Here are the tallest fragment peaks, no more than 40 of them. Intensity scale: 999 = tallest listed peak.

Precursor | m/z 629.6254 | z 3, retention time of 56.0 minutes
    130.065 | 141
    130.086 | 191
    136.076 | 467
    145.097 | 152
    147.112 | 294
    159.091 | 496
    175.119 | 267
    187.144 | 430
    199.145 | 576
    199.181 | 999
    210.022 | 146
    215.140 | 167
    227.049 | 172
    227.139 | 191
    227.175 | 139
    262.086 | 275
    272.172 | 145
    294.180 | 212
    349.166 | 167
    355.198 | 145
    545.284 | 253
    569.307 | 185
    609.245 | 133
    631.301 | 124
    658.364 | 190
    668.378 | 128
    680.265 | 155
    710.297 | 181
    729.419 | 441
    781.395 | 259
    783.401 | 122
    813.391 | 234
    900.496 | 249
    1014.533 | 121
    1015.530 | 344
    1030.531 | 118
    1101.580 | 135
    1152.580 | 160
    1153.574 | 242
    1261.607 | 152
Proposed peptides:
  TC(cam)PGTAM(ox)HN(deam)EIISWPR (prob. 75%)
  TC(cam)P(ox)GTAMHN(deam)EIISWPR (prob. 20%)
The doubt is over which residue is modified.
From protein: Peptidoglycan-recognition protein (DPMN_056893, A0A9D4CSJ6); Protein positions: 170-185; Measured neutral mass: 1885.854 Da
Matched peaks, assuming the first: 175.119 [y1]; 272.172 [y2]; 545.284 [y4]; 658.364 [y5]; 900.496 [y7]; 1015.530 [y8]; 1152.580 [y9]; 813.391 [y14^2+]; 262.086 [b2]; 781.395 [y14-CH4SO^2+]; 159.091 [imm W]

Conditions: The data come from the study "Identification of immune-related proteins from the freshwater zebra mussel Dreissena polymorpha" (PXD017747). The sample is from Dreissena polymorpha. The proteins underwent trypsin digestion. Run on Q Exactive HF.